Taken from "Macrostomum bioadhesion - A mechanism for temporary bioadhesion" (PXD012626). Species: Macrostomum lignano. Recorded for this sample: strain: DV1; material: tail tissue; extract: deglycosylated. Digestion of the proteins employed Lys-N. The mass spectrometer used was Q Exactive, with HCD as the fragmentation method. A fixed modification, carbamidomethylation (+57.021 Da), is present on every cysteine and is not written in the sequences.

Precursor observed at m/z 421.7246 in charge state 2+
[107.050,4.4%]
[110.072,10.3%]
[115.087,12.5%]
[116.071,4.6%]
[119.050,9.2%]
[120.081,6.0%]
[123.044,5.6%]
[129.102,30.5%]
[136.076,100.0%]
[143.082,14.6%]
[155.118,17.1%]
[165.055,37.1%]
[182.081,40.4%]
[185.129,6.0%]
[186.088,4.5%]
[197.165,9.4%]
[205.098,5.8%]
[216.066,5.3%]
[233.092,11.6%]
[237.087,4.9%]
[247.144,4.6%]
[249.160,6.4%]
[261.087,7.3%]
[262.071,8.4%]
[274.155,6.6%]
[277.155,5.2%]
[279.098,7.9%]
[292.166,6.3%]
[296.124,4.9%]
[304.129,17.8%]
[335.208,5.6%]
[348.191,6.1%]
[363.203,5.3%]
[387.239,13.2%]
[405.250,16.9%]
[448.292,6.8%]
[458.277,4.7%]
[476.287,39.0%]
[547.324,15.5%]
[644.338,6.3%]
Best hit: KYIAANY (almost certain, 99%)
Modified residues: none | Chemical formula: C40H59N9O11 | Monoisotopic mass: 841.4334 Da | Precursor error: +1.5 ppm | Share of listed intensity explained: 61% | Bond coverage: 5 of 6 | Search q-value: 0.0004
Ion assignments: Imm-Y at 136.076, y1 at 182.081, b4 at 476.287, b3 at 405.250, b5 at 547.324, int AA at 143.082, b3-H2O at 387.239, int AA-CO at 115.087, y2-NH3 at 279.098, a4 at 448.292, b2-H2O at 274.155, int YI-CO at 249.160, b2 at 292.166, b6-NH3 at 644.338, int YIA at 348.191, int IA at 185.129, int YI at 277.155, y2 at 296.124, b4-H2O at 458.277, int AN at 186.088